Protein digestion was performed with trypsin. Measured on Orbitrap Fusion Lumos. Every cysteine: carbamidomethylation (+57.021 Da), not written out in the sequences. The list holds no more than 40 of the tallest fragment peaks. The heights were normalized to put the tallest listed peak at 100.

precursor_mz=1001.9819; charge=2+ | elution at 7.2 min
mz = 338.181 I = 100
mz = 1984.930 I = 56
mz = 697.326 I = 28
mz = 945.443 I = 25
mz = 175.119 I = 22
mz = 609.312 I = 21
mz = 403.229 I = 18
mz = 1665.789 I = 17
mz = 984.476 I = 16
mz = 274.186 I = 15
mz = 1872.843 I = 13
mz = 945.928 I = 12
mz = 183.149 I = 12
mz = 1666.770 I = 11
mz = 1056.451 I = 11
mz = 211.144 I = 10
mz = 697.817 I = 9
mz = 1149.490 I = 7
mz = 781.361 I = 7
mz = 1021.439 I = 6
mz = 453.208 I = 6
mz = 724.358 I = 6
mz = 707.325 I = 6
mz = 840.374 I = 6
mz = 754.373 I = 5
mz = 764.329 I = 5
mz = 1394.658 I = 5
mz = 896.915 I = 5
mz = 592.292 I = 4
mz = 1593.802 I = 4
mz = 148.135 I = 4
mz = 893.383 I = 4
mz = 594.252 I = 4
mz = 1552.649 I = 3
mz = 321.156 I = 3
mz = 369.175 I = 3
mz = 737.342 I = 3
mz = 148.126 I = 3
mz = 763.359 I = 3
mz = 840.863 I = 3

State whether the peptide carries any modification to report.
No modification to report.

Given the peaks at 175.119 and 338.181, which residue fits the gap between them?
The spacing comes out at 163.062. That corresponds to tyrosine (Y), residue mass 163.063.

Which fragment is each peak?
y1 175.119, y2 338.181, y3 453.208, y4 609.312, y6 781.361, y11++ 697.326, y14++ 840.374, y15++ 896.915, y16++ 945.443, b2 211.144, b7 724.358, b13 1394.658, b15 1665.789, y2-NH3 321.156, y4-NH3 592.292, y6-H2O 763.359, y6-NH3 764.329, y7-NH3 893.383, y8-NH3 1021.439, y9-NH3 1149.490, y16-NH3 1872.843, a2 183.149

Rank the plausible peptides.
- IPLGNDNIQQEGDRDYR	very high